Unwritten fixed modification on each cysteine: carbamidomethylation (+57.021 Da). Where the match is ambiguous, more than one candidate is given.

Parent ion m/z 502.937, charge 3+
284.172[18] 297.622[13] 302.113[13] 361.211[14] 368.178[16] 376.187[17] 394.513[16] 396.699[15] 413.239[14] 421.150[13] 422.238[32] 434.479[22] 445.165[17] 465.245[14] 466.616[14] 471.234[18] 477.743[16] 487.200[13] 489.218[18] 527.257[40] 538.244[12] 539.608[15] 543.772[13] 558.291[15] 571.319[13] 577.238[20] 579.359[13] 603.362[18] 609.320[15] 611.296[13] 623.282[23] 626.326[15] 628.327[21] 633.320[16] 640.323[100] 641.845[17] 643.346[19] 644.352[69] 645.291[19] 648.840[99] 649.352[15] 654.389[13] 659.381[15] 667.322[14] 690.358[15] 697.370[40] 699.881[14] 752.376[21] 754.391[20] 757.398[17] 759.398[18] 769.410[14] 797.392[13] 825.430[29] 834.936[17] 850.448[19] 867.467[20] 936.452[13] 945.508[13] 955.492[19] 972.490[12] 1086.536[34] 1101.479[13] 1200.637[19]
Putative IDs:
#1 IPPLNFGQIENHK - 0.99
Cleavages seen: 8 of 12; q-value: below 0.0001; Organism: Flavobacterium johnsoniae; Neutral mass: 1505.789 Da; Residues whose order the peaks leave open: P3-L4, G7-Q8, E10-N11, H12-K13
Assigned peaks:
284.172[18](y2) 297.622[13](n/a) 302.113[13](n/a) 361.211[14](n/a) 368.178[16](n/a) 376.187[17](y6-NH3 2+) 394.513[16](n/a) 396.699[15](n/a) 413.239[14](n/a) 421.150[13](n/a) 422.238[32](int PPLN) 434.479[22](n/a) 445.165[17](n/a) 465.245[14](y12 3+) 466.616[14](n/a) 471.234[18](n/a) 477.743[16](y8-H2O 2+) 487.200[13](n/a) 489.218[18](n/a) 527.257[40](y4) 538.244[12](n/a) 539.608[15](n/a) 543.772[13](y9 2+) 558.291[15](n/a) 571.319[13](n/a) 577.238[20](n/a) 579.359[13](n/a) 603.362[18](n/a) 609.320[15](n/a) 611.296[13](n/a) 623.282[23](n/a) 626.326[15](n/a) 628.327[21](n/a) 633.320[16](n/a) 640.323[100](y11-NH3 2+) 641.845[17](n/a) 643.346[19](n/a) 644.352[69](n/a) 645.291[19](n/a) 648.840[99](y11 2+) 649.352[15](n/a) 654.389[13](n/a) 659.381[15](n/a) 667.322[14](n/a) 690.358[15](n/a) 697.370[40](y12 2+) 699.881[14](n/a) 752.376[21](n/a) 754.391[20](n/a) 757.398[17](n/a) 759.398[18](n/a) 769.410[14](n/a) 797.392[13](n/a) 825.430[29](y7) 834.936[17](n/a) 850.448[19](b8-NH3) 867.467[20](b8) 936.452[13](n/a) 945.508[13](n/a) 955.492[19](n/a) 972.490[12](y8) 1086.536[34](y9) 1101.479[13](n/a) 1200.637[19](n/a)

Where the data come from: The sample derives from Flavobacterium johnsoniae. Cleaved with trypsin. Spectra from timsTOF Pro.